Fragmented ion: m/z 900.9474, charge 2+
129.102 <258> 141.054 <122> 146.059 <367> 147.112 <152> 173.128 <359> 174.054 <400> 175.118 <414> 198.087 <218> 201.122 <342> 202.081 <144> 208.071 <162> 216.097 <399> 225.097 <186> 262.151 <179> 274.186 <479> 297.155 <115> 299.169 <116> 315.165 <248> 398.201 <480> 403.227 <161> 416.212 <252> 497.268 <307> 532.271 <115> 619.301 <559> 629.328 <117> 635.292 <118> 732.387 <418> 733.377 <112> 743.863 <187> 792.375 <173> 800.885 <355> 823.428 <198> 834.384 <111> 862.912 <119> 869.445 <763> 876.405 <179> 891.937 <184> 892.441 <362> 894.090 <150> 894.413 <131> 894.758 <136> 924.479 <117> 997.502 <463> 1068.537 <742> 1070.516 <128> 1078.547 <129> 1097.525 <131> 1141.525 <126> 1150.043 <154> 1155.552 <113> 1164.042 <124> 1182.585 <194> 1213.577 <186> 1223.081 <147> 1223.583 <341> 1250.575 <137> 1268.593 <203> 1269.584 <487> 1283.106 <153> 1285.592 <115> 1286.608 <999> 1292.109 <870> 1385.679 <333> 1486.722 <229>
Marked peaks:
y1 +R	175.118
y2 +V	274.186
y3 +E	403.227
y4 +E	532.271
y5 +S	619.301
y6 +L	732.387
y7 +H	869.445
y8 +Q	997.502
y9 +A	1068.537
y10 +W[+31.9898]	1286.608
y11 +V	1385.679
y12 +T	1486.722
y12++	743.863
y13++ +N	800.885
b2 +SL	201.122
b3 +N	315.165
b4 +T	416.212
b10	1182.585
y10-H2O	1268.593
y10-NH3	1269.584
y10-NH3++	635.292
y13-NH3++	792.375
b3-H2O	297.155
b4-H2O	398.201
b5-H2O	497.268
a2	173.128
parent-H2O++	891.937
internal NT-H2O	198.087
internal NT	216.097
parent-H2O++ iso1	892.441
Rank 1: SLNTVW[+31.9898]AQHLSEEVR
P(correct): 90%
Next best: none found
Modifications: dioxidation on W6; Molecular formula: C77H121N23O27; Measured neutral mass: 1799.880 Da; Residues the ladder does not order: S1-L2

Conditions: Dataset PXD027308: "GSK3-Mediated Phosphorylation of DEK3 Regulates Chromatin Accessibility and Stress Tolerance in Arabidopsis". This one is from Arabidopsis thaliana. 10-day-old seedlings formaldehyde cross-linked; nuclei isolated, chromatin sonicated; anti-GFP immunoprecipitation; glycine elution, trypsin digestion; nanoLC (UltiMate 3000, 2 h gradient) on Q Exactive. Sample conditions: material: seedling nuclei; time: 10 days old; genotype: DEK3-GFP wild type; treatment: GFP immunoprecipitation; extract: anti-GFP pull-down of cross-linked nuclear extract. The protein sample was treated with trypsin for digestion. Fragmentation: HCD; instrument: Q Exactive.